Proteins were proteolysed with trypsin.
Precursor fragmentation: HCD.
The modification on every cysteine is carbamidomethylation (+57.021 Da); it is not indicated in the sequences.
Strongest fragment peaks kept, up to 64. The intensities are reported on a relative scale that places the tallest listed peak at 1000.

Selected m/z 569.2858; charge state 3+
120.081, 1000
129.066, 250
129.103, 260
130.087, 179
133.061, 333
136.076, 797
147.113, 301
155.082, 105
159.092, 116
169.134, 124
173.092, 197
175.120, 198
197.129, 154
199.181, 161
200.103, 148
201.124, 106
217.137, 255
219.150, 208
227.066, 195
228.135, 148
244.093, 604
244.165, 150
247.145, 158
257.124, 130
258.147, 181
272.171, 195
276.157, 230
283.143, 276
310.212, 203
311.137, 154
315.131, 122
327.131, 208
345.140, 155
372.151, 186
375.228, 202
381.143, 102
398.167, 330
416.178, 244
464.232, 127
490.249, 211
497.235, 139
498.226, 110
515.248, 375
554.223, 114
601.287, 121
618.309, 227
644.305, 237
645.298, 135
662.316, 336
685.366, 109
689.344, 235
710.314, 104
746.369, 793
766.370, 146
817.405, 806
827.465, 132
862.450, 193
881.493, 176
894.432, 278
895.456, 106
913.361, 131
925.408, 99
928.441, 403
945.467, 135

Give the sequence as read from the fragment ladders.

Neutral mass 1704.836 Da (precursor m/z 569.2858, 3+).

y ions, from the C-terminus, starting at water plus a proton (19.018):
y1 147.113: +128.095 = K
y2 276.157: +129.044 = E
y3 375.228: +99.071 = V
y4 490.249: +115.021 = D
y5 618.309: +128.060 = Q
y6 689.344: +71.035 = A
y7 746.369: +57.025 = G
y8 817.405: +71.036 = A
y9 945.467: +128.062 = Q
Remainder from the last y ion to MH+: 760.38 = an open gap

b-ion ladder, read starting at the N-terminus, from a single proton (1.007):
b2 244.093: +243.086 = a gap (could be D + Q, or E + N, or G + W, in either order)
b3 345.140: +101.047 = T
b4 416.178: +71.038 = A
b5 515.248: +99.070 = V
b6 662.316: +147.068 = F

Given the precursor mass, the b ion at 662.316 and the y ion at 945.467 break bonds that are 99.07 apart: V

Together the steps give [243.086]TAVFVQAGAQDVEK, with each open stretch written as its mass.

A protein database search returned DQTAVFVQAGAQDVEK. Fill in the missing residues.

DQ weighs 243.086, for the gap of 243.086.
Calculated mass 1704.832 Da; observed 1704.836 Da.

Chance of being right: 99%
Fragment matches: 120.08 = immonium F, 129.07 = int(AG), 129.10 = y1-H2O, 130.09 = y1-NH3, 147.11 = y1, 155.08 = int(TA-H2O), 173.09 = int(TA), 200.10 = int(QA), 219.15 = int(VF-CO), 227.07 = b2-NH3, 228.14 = int(VQ), 244.09 = b2, 247.15 = int(VF), 257.12 = int(QAG), 258.15 = y2-H2O, 276.16 = y2, 315.13 = int(AQD), 327.13 = b3-H2O, 345.14 = b3, 372.15 = int(GAQD), 375.23 = y3, 398.17 = b4-H2O, 416.18 = b4, 464.23 = y9-H2O++, 490.25 = y4, 497.24 = b5-H2O, 498.23 = b5-NH3, 515.25 = b5, 601.29 = y5-NH3, 618.31 = y5, 644.31 = b6-H2O, 662.32 = b6, 689.34 = y6, 746.37 = y7, 817.41 = y8, 928.44 = y9-NH3, 945.47 = y9